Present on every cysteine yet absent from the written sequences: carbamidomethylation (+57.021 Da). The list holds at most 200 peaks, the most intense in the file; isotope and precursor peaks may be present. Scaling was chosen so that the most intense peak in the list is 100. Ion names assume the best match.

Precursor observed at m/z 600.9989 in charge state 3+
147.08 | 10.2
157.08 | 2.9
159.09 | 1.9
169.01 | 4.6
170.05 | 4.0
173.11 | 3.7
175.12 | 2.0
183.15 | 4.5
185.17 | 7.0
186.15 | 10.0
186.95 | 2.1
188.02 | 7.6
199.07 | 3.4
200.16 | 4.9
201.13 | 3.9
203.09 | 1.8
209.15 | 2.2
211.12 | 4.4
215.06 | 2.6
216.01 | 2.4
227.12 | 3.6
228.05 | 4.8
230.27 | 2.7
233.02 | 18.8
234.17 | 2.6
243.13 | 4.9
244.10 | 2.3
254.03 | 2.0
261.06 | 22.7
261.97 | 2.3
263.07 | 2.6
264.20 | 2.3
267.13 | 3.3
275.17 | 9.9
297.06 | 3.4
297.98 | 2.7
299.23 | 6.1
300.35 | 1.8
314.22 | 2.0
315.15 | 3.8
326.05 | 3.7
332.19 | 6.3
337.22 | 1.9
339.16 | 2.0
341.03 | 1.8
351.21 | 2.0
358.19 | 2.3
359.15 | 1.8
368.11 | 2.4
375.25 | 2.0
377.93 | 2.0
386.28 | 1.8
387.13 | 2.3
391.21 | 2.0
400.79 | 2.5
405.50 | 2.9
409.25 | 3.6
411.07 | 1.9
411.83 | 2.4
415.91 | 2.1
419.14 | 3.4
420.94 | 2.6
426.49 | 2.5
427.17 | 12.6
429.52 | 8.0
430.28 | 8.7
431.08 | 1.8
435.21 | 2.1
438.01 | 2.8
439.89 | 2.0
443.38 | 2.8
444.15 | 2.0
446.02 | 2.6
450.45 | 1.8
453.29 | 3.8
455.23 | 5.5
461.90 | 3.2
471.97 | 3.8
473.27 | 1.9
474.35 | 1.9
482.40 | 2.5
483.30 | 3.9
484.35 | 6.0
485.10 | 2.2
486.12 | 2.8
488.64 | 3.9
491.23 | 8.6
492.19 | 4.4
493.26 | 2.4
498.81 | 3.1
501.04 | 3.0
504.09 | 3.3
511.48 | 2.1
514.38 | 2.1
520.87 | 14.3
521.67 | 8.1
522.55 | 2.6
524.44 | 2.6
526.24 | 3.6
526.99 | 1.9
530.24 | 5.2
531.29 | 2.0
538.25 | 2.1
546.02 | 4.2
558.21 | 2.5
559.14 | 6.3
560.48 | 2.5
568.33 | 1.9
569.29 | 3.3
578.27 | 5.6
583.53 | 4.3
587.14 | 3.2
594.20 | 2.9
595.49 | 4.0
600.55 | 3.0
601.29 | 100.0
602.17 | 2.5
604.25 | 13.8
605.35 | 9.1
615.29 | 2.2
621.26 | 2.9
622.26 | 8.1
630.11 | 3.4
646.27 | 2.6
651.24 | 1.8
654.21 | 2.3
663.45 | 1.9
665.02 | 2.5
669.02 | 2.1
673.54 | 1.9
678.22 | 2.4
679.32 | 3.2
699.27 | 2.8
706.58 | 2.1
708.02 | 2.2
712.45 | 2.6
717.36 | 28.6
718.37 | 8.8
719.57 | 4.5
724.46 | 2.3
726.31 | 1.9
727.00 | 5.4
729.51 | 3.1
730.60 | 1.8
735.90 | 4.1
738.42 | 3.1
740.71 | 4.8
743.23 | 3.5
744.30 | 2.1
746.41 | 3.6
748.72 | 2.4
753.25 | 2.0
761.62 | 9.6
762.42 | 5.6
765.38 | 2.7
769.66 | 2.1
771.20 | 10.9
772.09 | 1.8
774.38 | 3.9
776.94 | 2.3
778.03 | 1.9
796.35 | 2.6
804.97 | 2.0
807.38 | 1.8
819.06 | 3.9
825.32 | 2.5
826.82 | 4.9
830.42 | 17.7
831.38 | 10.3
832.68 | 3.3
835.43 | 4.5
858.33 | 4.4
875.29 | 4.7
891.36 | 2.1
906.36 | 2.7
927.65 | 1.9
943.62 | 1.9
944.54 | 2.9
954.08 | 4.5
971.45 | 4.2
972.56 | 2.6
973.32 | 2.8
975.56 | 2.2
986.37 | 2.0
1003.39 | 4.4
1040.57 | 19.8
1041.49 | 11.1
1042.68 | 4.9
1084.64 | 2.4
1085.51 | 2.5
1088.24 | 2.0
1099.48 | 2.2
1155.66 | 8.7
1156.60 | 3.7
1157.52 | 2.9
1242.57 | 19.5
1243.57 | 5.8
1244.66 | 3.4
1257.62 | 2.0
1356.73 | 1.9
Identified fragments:
y1+ 147.08
a2+ 233.02
b2+ 261.06
y2+ 275.17
y4-H2O+ 473.27
y4+ 491.23
y9++ 520.87
b5+ 559.14
y10++ 578.27
y5+ 604.25
b6+ 646.27
y6+ 717.36
y6+ isotope 718.37
b7-H2O+ 743.23
y14++ 771.20
y7+ 830.42
y7+ isotope 831.38
y15++ 835.43
b8+ 858.33
y8+ 943.62
b9+ 971.45
b9+ isotope 972.56
y9+ 1040.57
y9+ isotope 1041.49
y10+ 1155.66
y10+ isotope 1156.60
y11+ 1242.57
y11+ isotope 1243.57
Top hit: MEANLSDPLILITDKK
Match confidence: confident, 99%
Precursor mass error: +2.5 ppm
Backbone bonds with an ion: 12 of 15
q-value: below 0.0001
From protein: Chaperonin GroEL (groEL, D6GT67)
Position in protein: 209-224
Observed mass: 1799.975 Da
Order not fixed by the main ion series: A3-L5, T13-D14

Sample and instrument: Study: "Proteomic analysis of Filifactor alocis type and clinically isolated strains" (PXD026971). The sample was taken from Filifactor alocis. Experimental condition: material: cells; medium: fastidious anaerobe agar; time: 3 days; extract: tryptic digest (PreOmics iST). Digestion protease: trypsin. Acquisition: HCD on Orbitrap Fusion. Fragment m/z values are accurate only to about 0.5.